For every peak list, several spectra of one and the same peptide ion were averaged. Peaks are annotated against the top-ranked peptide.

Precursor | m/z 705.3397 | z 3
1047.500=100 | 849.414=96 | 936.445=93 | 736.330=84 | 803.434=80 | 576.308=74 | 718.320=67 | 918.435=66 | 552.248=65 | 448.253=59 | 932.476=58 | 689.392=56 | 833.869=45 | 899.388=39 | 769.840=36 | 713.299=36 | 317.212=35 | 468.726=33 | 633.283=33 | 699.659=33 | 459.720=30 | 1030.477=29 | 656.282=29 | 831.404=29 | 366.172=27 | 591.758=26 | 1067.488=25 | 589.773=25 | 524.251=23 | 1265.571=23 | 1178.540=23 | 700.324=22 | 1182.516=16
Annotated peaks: 317.21 is y3; 448.25 is y4; 576.31 is y5; 689.39 is y6; 803.43 is y7; 932.48 is y8; 1047.50 is y9; 524.25 is y9^2+; 1178.54 is y10; 589.77 is y10^2+; 1265.57 is y11; 633.28 is y11^2+; 366.17 is b3; 552.25 is b4; 736.33 is b6; 849.41 is b7; 936.45 is b8; 468.73 is b8^2+; 1067.49 is b9; 1182.52 is b10; 591.76 is b10^2+; 656.28 is b11^2+; 713.30 is b12^2+; 769.84 is b13^2+; 833.87 is b14^2+; 899.39 is b15^2+; 1030.48 is y9-NH3; 718.32 is b6-H2O; 831.40 is b7-H2O; 918.44 is b8-H2O; 459.72 is b8-H2O^2+; 699.66 is prec-NH3^3+
Suggested sequence: IHDWPSLSMDENLQMIGK
Estimated probability: 99%
Could also be: none
Formula: C92H144N24O29S2
Calculated mass: 2112.9972 Da

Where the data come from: In terms of species, the sample is from Zea mays. Fragment ions were generated by CID.